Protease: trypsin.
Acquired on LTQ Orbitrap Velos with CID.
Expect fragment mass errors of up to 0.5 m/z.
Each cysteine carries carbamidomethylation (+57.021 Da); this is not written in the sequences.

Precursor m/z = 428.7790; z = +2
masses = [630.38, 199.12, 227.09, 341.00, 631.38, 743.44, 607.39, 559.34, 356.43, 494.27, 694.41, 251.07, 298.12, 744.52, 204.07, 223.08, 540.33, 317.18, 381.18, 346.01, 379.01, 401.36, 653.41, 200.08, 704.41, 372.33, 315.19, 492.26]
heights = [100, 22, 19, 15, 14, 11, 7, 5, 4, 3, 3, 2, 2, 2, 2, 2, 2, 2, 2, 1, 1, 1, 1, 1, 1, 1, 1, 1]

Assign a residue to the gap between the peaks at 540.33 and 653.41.
The residue matching the gap of 113.08 is leucine or isoleucine (L/I), residue mass 113.08.

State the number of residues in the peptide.
Number of residues: 8.

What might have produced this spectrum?
ILAEILGK - 99%

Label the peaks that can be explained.
199.12 (a2); 204.07 (y2); 227.09 (b2); 317.18 (y3); 540.33 (b5); 559.34 (y5); 630.38 (y6); 631.38 (y6 13C); 653.41 (b6); 743.44 (y7); 744.52 (y7 13C)

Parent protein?
ribose-phosphate diphosphokinase (prsA, Q5ZZN2, Mesomycoplasma hyopneumoniae), residues 182 to 189.

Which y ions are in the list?
y2, y3, y5, y6 and y7.

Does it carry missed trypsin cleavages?
No, none.

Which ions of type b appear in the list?
b2, b5 and b6.